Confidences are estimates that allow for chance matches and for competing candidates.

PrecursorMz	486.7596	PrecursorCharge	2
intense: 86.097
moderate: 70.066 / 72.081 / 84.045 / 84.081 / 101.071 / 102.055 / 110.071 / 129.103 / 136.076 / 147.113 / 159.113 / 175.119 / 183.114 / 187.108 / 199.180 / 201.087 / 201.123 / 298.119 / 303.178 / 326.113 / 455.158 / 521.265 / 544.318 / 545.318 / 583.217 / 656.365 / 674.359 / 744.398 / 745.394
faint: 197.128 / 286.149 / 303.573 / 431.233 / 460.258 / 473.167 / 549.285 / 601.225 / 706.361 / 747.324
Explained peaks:
175.119 y1 +R
303.178 y2 +Q
431.233 y3 +Q
544.318 y4 +L
744.398 y6 +AE
286.149 y2-NH3
102.055 a1
201.123 a2
72.081 immonium V
84.045 immonium E-H2O
86.097 immonium L/I
101.071 immonium Q
First choice: EVAELQQR
Est. probability: 0.99
Chemical formula: C40H69N13O15 | Precursor error: +1.1 ppm | Bond coverage: 5 of 7 | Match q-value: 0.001 | Protein match: Hook microtubule tethering protein 2 (HOOK2, A0AAA9SN40) | Location: 272-279 | Observed mass: 971.505 Da

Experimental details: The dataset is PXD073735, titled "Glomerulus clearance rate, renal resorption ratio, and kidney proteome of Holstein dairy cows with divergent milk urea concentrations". Taxon: Bos taurus. Experimental condition: strain: German Holstein; material: kidney cortex and medulla; medium: total mixed ration, 15% crude protein. The peptides result from digestion with trypsin. The mass spectrometer was Q Exactive HF.